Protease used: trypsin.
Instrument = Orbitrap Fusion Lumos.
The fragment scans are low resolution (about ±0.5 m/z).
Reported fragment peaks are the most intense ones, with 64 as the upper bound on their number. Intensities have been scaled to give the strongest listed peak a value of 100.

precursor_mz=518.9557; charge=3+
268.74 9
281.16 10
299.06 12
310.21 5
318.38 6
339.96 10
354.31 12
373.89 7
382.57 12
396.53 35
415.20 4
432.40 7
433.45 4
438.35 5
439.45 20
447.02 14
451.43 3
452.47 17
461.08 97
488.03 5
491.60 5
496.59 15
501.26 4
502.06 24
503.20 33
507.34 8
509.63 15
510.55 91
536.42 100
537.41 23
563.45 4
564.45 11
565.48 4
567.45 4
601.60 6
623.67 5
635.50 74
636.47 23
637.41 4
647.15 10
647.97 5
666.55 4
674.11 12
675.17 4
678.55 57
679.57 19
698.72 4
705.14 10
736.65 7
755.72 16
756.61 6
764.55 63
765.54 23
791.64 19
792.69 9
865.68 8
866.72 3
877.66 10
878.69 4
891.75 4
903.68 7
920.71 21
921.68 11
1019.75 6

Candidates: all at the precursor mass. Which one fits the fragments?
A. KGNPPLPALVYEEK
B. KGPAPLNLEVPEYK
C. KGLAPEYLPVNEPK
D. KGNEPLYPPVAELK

B.

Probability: 0.99
Assigned peaks: y4 536.42, y4^2 268.74, y5 635.50, y5^2 318.38, y6 764.55, y7 877.66, y8^2 496.59, y10^2 601.60, b4 354.31, b5 451.43, b6 564.45, b7 678.55, b7^2 339.96, b8 791.64, b8^2 396.53, b9 920.71, b9^2 461.08, b10 1019.75, b10^2 510.55, b12^2 623.67, b9-17 903.68, y3 or y7^2 439.45, b13^2 or y13-18^2 705.14, y4+i 537.41, b6+i 565.48, y5+i 636.47, b7+i 679.57, y6+i 765.54, b8+i 792.69, y7+i 878.69, b9+i 921.68